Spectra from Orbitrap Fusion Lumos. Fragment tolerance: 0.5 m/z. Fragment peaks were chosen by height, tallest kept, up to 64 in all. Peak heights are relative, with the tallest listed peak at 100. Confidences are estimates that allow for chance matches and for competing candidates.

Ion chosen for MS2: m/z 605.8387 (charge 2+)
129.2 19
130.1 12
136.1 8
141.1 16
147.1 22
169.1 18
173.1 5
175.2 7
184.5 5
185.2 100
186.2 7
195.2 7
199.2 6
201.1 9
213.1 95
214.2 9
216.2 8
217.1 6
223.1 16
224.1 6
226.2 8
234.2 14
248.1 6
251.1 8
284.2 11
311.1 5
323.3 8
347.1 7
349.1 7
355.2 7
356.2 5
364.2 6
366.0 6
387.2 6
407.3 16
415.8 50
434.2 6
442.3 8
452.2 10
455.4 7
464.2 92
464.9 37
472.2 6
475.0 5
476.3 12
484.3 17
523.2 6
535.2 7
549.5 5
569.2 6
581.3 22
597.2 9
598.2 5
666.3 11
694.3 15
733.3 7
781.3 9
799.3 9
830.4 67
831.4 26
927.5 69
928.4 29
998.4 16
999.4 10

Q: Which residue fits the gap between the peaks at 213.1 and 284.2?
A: The step is 71.1; alanine (A) has residue mass 71.0 and matches it.

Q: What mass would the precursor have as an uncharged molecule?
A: The expression (m/z − 1.00728) × 2 evaluates to 1209.663 Da.

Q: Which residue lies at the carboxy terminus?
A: K, lysine.

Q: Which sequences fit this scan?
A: VIAPS[+79.9663]KIKM[+15.9949]K (prob. 95%)

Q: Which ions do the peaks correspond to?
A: 129.2: y1-H2O, 147.1: y1, 185.2: a2, 195.2: b2-H2O, 213.1: b2, 284.2: b3, 364.2: b4-NH3, 415.8: y6++, 464.2: y7++, 535.2: y4, 830.4: y6, 831.4: y6 isotope, 927.5: y7, 928.4: y7 isotope, 998.4: y8, 999.4: y8 isotope

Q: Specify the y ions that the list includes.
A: y1, y4, y6, y7 and y8.

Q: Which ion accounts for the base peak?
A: m/z 185.2, ion a2, the first 2 residues (VI), charge 1+, minus CO.